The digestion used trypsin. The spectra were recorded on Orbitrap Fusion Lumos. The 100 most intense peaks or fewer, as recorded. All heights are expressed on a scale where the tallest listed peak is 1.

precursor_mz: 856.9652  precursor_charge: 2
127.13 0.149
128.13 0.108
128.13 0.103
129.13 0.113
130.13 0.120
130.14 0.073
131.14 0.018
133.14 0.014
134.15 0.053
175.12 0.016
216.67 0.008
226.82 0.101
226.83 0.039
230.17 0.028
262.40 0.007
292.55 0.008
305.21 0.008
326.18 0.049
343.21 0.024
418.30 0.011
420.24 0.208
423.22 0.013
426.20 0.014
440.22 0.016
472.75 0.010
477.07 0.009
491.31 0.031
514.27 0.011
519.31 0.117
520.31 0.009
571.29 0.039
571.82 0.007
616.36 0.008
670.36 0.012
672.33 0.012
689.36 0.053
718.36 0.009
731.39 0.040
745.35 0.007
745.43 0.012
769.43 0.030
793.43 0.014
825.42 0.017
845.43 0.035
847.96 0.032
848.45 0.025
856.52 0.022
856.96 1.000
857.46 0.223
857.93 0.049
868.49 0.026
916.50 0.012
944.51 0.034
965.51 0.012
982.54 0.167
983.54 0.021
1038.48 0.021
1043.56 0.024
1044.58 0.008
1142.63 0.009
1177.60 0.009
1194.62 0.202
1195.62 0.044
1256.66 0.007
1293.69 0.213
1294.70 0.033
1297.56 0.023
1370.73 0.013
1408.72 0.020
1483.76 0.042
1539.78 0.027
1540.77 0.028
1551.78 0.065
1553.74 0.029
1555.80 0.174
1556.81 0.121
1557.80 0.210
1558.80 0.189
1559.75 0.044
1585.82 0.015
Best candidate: [+304.2071]-DVPDNVVVGGNPAR
Confidence in the match: 0.99
Mods: a TMTpro tag on the N-terminus
Chemical formula: C67[13C]7H122N20[15N]2O24
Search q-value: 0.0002
Stretches of unproven order: P12-A13
Annotation: 856.96: p++, 857.46: p++ isotope, 1293.69: y13, 420.24: b1, 1194.62: y12, 982.54: y10, 127.13: reporter, 130.13: reporter, 519.31: b2, 129.13: reporter, 128.13: reporter, 128.13: reporter, 130.14: reporter, 134.15: reporter, 326.18: y3-NH3, 1195.62: y12 isotope, 731.39: b4, 571.29: y6, 845.43: b5, 944.51: b6, 1294.70: y13 isotope, 847.96: p-H2O++, 491.31: a2, 769.43: y8, 868.49: y9, 848.45: p-NH3++, 1043.56: b7, 343.21: y3, 983.54: y10 isotope, 131.14: reporter, 440.22: y4-NH3, 175.12: y1, 426.20: int VPDN, 133.14: reporter, 1370.73: b11, 965.51: y10-NH3, 670.36: y7, 916.50: a6, 514.27: y5, 1142.63: b8, 520.31: b2 isotope, 1177.60: y12-NH3, 616.36: b3, 305.21: tag ion, 1256.66: b10